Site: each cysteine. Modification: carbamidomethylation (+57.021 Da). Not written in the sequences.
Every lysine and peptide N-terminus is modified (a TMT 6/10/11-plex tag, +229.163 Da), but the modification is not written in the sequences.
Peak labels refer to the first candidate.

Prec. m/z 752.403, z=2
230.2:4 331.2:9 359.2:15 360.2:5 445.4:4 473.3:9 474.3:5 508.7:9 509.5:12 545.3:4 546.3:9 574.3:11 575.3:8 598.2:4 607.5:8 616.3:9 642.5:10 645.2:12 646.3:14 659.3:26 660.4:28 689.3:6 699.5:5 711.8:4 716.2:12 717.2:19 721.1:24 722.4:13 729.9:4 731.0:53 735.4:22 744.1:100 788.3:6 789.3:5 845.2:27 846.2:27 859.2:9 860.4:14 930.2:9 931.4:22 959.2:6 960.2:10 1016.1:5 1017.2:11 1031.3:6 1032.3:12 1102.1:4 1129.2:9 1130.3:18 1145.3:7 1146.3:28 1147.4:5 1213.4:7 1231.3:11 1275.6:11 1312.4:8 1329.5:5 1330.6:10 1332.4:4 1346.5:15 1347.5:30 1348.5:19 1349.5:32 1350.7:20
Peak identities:
a1: 331.2
b1: 359.2
b1 iso1: 360.2
b2: 473.3
y5: 545.3
a3: 546.3
b3: 574.3
b4: 645.2
y6: 659.3
b5-NH3: 699.5
b5: 716.2
precursor-NH3^2: 744.1
y7: 788.3
b6: 845.2
y8: 859.2
y9: 930.2
a7: 931.4
b7: 959.2
y10: 1031.3
b10-NH3: 1213.4
b11: 1329.5
Peptide call: ENTAAENGLTVR
Confidence: very strong, 99%
Mods: only the fixed ones; Molecular formula: C59[13C]4H107N18[15N]O23; Calculated mass: 1502.7892 Da; Backbone bonds with an ion: 8 of 11; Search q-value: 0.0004; Protein: General transcription factor 3C polypeptide 1 (GTF3C1, Q12789); Residues: 1144-1155; Organism: Homo sapiens; Precursor neutral mass: 1502.791 Da; Stretches of unproven order: G8-V11

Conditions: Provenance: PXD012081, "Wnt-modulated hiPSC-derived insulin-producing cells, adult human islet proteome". The sample comes from Homo sapiens. Sample details: run type: fraction series; material: hiPSC-derived pancreatic endocrine cells and adult pancreatic islets (mixed in TMT pool); extract: basic pH reversed-phase peptide fraction. Peptides were produced with trypsin as the protease. The measurements used Orbitrap Fusion as the mass spectrometer and CID for fragmentation. Expect fragment mass errors of up to 0.5 m/z.